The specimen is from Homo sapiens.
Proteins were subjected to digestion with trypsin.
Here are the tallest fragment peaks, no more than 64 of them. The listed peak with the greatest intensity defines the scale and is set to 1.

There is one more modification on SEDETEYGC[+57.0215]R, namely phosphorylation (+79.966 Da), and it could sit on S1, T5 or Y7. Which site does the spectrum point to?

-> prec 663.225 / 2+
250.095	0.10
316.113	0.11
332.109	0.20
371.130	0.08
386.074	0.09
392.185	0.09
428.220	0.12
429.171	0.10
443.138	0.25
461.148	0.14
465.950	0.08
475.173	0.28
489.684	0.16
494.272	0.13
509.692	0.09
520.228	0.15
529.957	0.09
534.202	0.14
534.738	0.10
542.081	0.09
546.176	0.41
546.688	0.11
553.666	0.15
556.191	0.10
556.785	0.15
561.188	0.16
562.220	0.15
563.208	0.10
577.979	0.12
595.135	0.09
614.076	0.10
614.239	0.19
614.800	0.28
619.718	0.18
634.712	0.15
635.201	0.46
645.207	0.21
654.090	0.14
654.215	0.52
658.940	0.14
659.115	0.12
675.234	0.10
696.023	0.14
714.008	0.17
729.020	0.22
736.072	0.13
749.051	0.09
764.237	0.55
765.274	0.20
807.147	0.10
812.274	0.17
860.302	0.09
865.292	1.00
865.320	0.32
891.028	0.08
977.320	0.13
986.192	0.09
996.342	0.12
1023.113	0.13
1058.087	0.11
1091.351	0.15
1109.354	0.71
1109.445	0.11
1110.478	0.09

When tested against y4 at 635.201 and y5 at 764.237, the placement at Y7 holds and the placement at T5 does not. Ion(s) y5 at 764.237, y6 at 865.292 and y8 at 1109.354: match for Y7, no match for S1. The modification is placed on Y7, which gives SEDETEY[+79.9663]GC[+57.0215]R.

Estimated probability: 99%
Peak identities: y4 (635.201) | y5 (764.237) | y6 (865.292) | y8 (1109.354) | b3 (332.109) | b4 (461.148) | y7-NH3 (977.320) | y8-H2O (1091.351) | y8-H2O²⁺ (546.176) | b4-H2O (443.138) | parent-H3PO4²⁺ (614.239) | parent-H2O²⁺ (654.215)